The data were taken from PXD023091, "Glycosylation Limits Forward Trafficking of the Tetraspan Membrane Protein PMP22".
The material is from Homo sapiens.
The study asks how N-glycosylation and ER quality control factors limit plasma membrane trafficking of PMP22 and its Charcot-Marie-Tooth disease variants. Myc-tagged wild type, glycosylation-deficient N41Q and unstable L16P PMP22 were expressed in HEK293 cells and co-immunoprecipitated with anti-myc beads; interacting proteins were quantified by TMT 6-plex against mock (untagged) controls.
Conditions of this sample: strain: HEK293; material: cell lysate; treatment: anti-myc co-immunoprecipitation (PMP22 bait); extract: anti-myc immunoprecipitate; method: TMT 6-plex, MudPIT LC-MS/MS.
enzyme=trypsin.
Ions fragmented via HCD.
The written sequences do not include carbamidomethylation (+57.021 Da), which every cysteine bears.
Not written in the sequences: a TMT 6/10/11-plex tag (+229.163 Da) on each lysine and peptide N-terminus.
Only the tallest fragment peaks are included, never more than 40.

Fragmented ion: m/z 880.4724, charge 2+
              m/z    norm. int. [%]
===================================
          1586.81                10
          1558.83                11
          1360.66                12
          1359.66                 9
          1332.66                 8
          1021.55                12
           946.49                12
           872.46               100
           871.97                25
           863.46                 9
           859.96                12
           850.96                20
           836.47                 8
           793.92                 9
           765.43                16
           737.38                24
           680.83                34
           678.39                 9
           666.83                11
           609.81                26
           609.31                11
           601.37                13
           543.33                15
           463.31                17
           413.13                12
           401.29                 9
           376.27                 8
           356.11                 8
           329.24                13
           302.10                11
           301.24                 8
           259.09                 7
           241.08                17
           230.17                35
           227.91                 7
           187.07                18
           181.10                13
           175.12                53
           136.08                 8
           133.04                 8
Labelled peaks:
175.12,y1
401.29,y3
601.37,y5
946.49,y8
609.31,y10++
329.24,b1
543.33,b3
1359.66,b10
301.24,a1
230.17,intact tag
1360.66,b10 M+1
First choice: VVDRDSEEAEIIR
Confidence: 0.99
Modified residues: only the fixed ones; Error: -0.7 ppm; Bonds covered: 6 of 12; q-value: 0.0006; Source protein: Poly [ADP-ribose] polymerase 1 (PARP1, P09874); Residues: 803-815; Residues whose order the peaks leave open: V2-D3, R4-D5, S6-E8, A9-E10